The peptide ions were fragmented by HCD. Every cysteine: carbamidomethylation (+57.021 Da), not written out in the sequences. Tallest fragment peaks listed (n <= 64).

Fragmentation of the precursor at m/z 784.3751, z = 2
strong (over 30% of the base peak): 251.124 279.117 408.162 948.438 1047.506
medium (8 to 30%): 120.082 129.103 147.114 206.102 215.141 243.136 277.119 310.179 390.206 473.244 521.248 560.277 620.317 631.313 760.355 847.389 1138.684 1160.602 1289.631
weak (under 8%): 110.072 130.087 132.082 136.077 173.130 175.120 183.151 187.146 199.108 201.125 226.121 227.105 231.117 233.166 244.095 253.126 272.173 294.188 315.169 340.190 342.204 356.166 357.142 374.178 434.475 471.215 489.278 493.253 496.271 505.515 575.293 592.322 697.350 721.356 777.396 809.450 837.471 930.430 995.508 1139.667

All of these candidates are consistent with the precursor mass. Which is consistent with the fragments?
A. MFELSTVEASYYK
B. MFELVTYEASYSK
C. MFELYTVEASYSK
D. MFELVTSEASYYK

Answer: D

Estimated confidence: secure
Annotated peaks:
- 120.082: imm F
- 129.103: y1-H2O
- 130.087: y1-NH3
- 136.077: imm Y
- 147.114: y1
- 173.130: int. VT-CO
- 201.125: int. VT
- 215.141: int. EL-CO
- 243.136: int. EL
- 251.124: a2
- 277.119: int. FE
- 279.117: b2
- 310.179: y2
- 342.204: int. ELV
- 390.206: int. FEL
- 408.162: b3
- 473.244: y3
- 493.253: a4
- 521.248: b4
- 560.277: y4
- 592.322: a5
- 620.317: b5
- 631.313: y5
- 721.356: b6
- 760.355: y6
- 847.389: y7
- 930.430: y8-H2O
- 948.438: y8
- 1047.506: y9
- 1160.602: y10
- 1289.631: y11